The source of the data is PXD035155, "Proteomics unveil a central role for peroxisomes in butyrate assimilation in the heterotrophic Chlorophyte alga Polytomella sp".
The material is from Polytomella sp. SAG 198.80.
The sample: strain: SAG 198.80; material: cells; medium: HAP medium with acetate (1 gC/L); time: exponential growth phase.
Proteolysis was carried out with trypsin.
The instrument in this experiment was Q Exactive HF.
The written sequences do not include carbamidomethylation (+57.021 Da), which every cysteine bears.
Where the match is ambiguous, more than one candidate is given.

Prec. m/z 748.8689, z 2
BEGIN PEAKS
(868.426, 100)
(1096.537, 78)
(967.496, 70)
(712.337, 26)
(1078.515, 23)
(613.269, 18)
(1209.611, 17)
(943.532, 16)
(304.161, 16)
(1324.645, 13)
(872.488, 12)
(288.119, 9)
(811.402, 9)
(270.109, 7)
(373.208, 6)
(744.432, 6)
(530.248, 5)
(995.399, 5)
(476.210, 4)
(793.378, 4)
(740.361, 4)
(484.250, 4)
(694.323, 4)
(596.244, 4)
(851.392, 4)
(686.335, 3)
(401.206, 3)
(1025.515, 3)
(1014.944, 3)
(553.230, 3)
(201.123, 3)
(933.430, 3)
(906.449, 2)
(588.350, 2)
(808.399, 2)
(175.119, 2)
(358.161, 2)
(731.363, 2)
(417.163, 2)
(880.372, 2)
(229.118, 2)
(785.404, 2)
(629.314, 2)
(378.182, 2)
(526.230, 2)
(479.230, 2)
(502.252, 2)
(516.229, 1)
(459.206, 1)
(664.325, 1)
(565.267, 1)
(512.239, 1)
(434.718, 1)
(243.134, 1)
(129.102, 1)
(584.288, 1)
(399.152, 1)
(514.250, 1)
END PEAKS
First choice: ATDIEVGVVHGDER, 0.99
Calculated mass: 1495.7267 Da | Precursor mass error: -2.3 ppm | Backbone bonds with an ion: 11 of 13 | Protein: Proteasome subunit alpha type (PPAR00522_LOCUS17007, A0A7S0VDM3) | Protein positions: 211-224 | Order not shown by the fragments: A1-T2, G11-D12
Fragment annotation:
868.43  y8+
1096.54  y10+
967.50  y9+
712.34  y6+
613.27  y5+
1209.61  y11+
304.16  y2+
1324.65  y12+
288.12  b3+
811.40  y7+
270.11  b3-H2O+
373.21  a4+
530.25  b5+
476.21  y4+
740.36  parent-NH3++
484.25  y9++
694.32  y6-H2O+
596.24  y5-NH3+
686.34  b7+
401.21  b4+
201.12  internal DI-CO
175.12  y1+
358.16  internal DIE
229.12  internal DI
785.40  b8+
629.31  b6+
502.25  a5+
459.21  internal TDIE
512.24  b5-H2O+
434.72  y8++
243.13  internal IE